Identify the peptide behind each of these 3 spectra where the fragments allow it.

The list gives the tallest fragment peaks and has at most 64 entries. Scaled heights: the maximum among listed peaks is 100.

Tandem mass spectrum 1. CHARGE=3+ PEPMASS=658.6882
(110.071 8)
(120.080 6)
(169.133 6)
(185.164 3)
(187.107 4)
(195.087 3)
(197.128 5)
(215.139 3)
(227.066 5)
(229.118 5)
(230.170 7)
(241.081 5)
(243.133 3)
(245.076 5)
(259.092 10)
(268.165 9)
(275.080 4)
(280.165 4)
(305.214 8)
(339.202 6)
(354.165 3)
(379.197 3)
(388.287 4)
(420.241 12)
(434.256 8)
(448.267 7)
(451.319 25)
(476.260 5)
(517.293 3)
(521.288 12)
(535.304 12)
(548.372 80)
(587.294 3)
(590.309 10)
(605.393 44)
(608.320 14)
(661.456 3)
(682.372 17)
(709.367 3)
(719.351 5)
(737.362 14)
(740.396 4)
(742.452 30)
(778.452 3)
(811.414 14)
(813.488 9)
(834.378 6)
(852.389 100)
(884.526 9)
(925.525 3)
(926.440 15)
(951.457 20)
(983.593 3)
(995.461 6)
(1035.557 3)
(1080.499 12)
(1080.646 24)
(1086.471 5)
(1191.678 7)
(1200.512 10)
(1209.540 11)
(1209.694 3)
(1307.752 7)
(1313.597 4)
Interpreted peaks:
mz,ion
451.319,y1 +K[TMTpro]
548.372,y2 +P
661.456,y3 +L
434.256,b1 +[TMTpro]-E
535.304,b2 +T
682.372,b3 +F
811.414,b4 +E
926.440,b5 +D
1086.471,b6 +C[Carbamidomethyl]
1200.512,b7 +N
1313.597,b8 +L
517.293,b2-H2O
120.080,immonium F
305.214,tag ion
Proposed sequence: [TMTpro]-ETFEDC[Carbamidomethyl]NLLPK[TMTpro] (prob. 99%)

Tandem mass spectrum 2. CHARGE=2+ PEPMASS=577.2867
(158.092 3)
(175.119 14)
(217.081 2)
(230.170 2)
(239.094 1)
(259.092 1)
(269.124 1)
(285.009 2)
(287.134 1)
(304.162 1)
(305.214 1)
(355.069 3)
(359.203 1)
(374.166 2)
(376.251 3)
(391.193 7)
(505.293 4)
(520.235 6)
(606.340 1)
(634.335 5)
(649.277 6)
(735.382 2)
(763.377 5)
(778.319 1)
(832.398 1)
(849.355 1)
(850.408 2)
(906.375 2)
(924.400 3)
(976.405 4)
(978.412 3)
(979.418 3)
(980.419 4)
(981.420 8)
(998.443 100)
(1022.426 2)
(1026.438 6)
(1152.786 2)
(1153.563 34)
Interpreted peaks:
mz,ion
175.119,y1 +R
304.162,y2 +E
391.193,y3 +S
520.235,y4 +E
649.277,y5 +E
778.319,y6 +E
376.251,b1 +[TMTpro]-A
505.293,b2 +E
634.335,b3 +E
763.377,b4 +E
850.408,b5 +S
158.092,y1-NH3
287.134,y2-NH3
374.166,y3-NH3
832.398,b5-H2O
606.340,a3
735.382,a4
1153.563,precursor
305.214,tag ion
Proposed sequence: [TMTpro]-AEEESER (prob. 99%)

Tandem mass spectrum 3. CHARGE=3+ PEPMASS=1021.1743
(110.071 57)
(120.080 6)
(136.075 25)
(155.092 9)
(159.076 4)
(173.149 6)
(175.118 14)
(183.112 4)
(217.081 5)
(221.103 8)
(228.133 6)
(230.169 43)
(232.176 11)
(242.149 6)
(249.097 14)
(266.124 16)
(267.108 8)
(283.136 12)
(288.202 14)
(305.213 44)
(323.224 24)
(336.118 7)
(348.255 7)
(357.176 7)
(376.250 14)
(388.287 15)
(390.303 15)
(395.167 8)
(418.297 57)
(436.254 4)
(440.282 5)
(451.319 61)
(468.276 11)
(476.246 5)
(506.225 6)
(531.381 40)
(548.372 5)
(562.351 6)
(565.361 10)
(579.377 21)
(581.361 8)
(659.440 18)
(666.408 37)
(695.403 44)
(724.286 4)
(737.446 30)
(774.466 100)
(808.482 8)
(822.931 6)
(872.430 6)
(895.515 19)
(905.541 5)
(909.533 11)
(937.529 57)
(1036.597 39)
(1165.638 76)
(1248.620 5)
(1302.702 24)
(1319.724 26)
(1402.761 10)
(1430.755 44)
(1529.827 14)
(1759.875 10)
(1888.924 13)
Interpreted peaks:
mz,ion
451.319,y1 +K[TMTpro]
579.377,y2 +Q
666.408,y3 +S
737.446,y4 +A
808.482,y5 +A
895.515,y6 +S
418.297,b1 +[TMTpro]-I
531.381,b2 +L
659.440,b3 +Q
774.466,b4 +D
937.529,b5 +Y
1036.597,b6 +V
1165.638,b7 +E
1302.702,b8 +H
1430.755,b9 +Q
1529.827,b10 +V
822.931,b11^2 +D
1759.875,b12 +D
1888.924,b13 +E
562.351,y2-NH3
390.303,a1
909.533,a5
1402.761,a9
159.076,int(SA)
228.133,int(QV)
242.149,int(LQ)
249.097,int(EH-H2O)
266.124,int(HQ)
267.108,int(EH)
357.176,int(LQD)
395.167,int(EHQ)
506.225,int(QDYV)
110.071,immonium H
136.075,immonium Y
305.213,tag ion
Proposed sequence: [TMTpro]-ILQDYVEHQVDDEMM[Oxidation]SAASQK[TMTpro] (prob. 60%); or [TMTpro]-ILQDYVEHQVDDEM[Oxidation]MSAASQK[TMTpro] (prob. 40%)
The doubt is over which residue is modified.

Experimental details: The origin of the sample is Mus musculus. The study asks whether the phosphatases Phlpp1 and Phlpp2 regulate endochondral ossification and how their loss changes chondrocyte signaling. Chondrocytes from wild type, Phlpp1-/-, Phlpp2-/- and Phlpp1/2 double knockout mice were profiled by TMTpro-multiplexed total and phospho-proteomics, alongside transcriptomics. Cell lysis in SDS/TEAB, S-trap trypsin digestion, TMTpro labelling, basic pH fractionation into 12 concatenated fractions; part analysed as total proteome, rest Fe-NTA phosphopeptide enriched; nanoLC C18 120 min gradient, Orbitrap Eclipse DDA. Sample details: material: chondrocytes; extract: total protein (unenriched); fraction: 10. Enzymatic digestion was performed using trypsin.